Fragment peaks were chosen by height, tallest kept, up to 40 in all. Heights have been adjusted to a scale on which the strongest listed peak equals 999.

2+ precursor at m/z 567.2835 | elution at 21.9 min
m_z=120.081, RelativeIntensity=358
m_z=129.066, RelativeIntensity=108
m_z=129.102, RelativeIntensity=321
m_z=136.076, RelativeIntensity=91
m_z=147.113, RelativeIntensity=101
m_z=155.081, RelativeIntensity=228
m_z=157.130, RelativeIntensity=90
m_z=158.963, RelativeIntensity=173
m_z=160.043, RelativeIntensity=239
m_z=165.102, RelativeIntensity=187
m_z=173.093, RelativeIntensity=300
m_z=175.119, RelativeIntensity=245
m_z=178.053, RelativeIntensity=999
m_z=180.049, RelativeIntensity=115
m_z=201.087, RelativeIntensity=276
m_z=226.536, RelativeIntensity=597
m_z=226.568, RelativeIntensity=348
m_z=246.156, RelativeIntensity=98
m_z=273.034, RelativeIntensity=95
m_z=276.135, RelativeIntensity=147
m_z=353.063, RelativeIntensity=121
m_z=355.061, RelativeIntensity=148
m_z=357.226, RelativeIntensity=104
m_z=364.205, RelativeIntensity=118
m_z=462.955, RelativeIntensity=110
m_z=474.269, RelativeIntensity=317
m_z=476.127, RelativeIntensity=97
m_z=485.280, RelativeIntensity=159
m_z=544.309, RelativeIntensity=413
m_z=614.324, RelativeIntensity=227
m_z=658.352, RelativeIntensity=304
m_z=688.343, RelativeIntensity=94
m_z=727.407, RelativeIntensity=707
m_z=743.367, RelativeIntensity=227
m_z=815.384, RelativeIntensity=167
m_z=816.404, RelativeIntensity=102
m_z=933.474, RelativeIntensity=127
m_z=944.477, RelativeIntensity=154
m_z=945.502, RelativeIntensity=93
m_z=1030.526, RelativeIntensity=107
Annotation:
m/z 147.11: y1
m/z 544.31: y6
m/z 658.35: y7
m/z 933.47: y9
m/z 201.09: b2
m/z 129.10: y1-H2O
m/z 173.09: a2
m/z 120.08: immonium F
Suggested sequence: AEFQNPGGSVK (probable)
Modified residues: none
Elemental formula: C49H76N14O17
Bonds covered: 4 of 10
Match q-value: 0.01
Stretches of unproven order: A1-E2, F3-Q4, P6-V10

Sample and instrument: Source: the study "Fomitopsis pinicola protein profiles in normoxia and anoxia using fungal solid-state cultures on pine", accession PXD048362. Sample source (organism): Fomitopsis pinicola. For digestion, trypsin was used. Data were collected on Orbitrap Exploris 480.